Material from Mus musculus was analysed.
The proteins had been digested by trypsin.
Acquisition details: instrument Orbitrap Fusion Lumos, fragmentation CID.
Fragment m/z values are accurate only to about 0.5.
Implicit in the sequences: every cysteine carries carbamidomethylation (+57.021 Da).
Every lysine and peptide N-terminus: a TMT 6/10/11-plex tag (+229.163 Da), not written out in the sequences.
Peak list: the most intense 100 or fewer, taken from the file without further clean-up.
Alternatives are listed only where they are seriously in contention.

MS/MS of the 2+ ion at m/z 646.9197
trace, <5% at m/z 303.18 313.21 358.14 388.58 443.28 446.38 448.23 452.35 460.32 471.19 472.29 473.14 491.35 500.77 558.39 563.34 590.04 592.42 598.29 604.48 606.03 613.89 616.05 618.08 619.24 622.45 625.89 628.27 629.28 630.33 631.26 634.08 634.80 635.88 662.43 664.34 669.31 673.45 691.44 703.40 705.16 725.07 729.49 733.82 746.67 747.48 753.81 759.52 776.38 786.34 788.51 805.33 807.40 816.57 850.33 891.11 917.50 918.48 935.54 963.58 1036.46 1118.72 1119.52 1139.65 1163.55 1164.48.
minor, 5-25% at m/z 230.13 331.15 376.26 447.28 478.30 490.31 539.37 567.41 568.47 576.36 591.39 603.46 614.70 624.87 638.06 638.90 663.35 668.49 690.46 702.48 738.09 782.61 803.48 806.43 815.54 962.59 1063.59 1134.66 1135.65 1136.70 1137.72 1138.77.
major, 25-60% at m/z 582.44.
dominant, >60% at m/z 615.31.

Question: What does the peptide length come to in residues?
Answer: It contains 7 residues.

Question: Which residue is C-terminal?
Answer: Lysine, K.

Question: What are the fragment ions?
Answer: 303.18 [a1], 331.15 [b1], 376.26 [y1], 478.30 [b2], 490.31 [y2], 491.35 [y2 isotope], 563.34 [a3], 591.39 [b3], 592.42 [b3 isotope], 603.46 [y3], 604.48 [y3 isotope], 638.06 [p-H2O 2+], 690.46 [b4], 691.44 [b4 isotope], 702.48 [y4], 703.40 [y4 isotope], 803.48 [b5], 815.54 [y5], 816.57 [y5 isotope], 962.59 [y6], 963.58 [y6 isotope]

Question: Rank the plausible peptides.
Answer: TFIVLNK
Confidence in the match: 0.99
Close rivals: none close

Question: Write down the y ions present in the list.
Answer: y1, y2, y3, y4, y5 and y6.